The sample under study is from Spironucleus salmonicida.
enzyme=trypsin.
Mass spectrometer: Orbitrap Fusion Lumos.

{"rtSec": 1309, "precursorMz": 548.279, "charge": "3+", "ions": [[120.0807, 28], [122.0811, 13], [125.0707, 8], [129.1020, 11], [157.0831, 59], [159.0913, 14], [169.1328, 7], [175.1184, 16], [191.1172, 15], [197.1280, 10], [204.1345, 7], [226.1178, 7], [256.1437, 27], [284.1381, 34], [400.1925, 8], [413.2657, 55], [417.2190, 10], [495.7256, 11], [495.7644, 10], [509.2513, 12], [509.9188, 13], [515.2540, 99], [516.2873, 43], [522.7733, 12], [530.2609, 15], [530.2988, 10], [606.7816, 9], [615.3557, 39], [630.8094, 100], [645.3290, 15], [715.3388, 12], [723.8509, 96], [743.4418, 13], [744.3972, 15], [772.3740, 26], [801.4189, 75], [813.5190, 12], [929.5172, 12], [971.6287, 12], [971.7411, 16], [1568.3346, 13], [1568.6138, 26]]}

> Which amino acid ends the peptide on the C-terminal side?
Arginine (R)

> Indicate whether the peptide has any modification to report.
Modifications to report: none.

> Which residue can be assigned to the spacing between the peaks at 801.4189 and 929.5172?
Delta = 128.0983; match: lysine (K) (residue mass 128.0950).

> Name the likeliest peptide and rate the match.
1. VPWTDDKGEVNINR | 0.99

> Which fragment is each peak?
immonium W = 159.0913, a2 = 169.1328, y1 = 175.1184, b2 = 197.1280, PW-CO internal = 256.1437, PW internal = 284.1381, y13+++ = 515.2540, y4 = 516.2873, y9++ = 522.7733, y5 = 615.3557, y11++ = 630.8094, y12-NH3++ = 715.3388, y12++ = 723.8509, y6 = 744.3972, y13++ = 772.3740, y7 = 801.4189, y8 = 929.5172